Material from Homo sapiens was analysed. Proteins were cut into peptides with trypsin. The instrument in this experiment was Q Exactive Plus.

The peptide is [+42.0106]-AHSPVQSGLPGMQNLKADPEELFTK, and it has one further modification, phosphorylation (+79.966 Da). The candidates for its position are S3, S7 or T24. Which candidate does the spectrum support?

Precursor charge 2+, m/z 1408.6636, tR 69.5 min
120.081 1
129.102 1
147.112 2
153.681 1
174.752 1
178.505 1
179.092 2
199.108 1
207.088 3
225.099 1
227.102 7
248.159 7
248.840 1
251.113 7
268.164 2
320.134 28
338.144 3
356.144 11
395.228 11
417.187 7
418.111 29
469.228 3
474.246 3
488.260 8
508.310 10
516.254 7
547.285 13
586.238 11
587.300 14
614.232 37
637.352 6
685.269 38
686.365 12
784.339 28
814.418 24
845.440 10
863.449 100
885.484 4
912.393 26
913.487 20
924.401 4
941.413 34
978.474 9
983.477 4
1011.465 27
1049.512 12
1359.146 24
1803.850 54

Assigned site S3: [+42.0106]-AHS[+79.9663]PVQSGLPGMQNLKADPEELFTK. Supporting ion data: b3 at 418.111 and b5 at 614.232. Fit: S3, not S7. b3 at 418.111, b5 at 614.232 and y7 at 863.449: consistent with S3, not with T24.

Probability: 98%
Matched peaks:
147.11: y1
248.16: y2
395.23: y3
508.31: y4
637.35: y5
863.45: y7
978.47: y8
1049.51: y9
251.11: b2
418.11: b3
614.23: b5
129.10: y1-H2O
845.44: y7-H2O
320.13: b3-H3PO4
417.19: b4-H3PO4
516.25: b5-H3PO4
586.24: a5
199.11: internal PE-CO
227.10: internal PE
268.16: internal GLP
356.14: internal PEE
469.23: internal PEEL
120.08: imm(F)